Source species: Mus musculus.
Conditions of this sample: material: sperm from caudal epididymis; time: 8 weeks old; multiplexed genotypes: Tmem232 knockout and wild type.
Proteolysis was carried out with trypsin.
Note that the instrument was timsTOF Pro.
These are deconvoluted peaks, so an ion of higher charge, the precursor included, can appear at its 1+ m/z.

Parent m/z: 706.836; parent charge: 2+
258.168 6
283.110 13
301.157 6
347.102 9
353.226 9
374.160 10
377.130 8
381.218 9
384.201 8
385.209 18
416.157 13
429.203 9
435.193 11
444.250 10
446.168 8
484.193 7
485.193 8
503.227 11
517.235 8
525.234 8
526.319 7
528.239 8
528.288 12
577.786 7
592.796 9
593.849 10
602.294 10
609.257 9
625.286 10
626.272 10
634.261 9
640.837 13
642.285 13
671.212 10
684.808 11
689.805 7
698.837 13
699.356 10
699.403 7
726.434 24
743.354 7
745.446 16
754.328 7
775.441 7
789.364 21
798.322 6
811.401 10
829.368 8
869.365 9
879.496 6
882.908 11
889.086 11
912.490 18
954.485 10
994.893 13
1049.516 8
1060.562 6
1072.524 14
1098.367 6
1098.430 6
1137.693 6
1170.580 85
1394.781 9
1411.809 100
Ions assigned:
mz,ion
381.218,y3 +HPK
528.288,y4 +F
726.434,y6 +VV
912.490,y8 +DA
1072.524,y9 +C[+57.0215]
Putative IDs:
* ENPC[+57.0215]DAVVFHPK | fairly confident, 90%
Monoisotopic mass: 1411.6554 Da
Matched intensity: 10%
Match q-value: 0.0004
Protein: Porphobilinogen deaminase (Hmbs, P22907)
Location: 117-128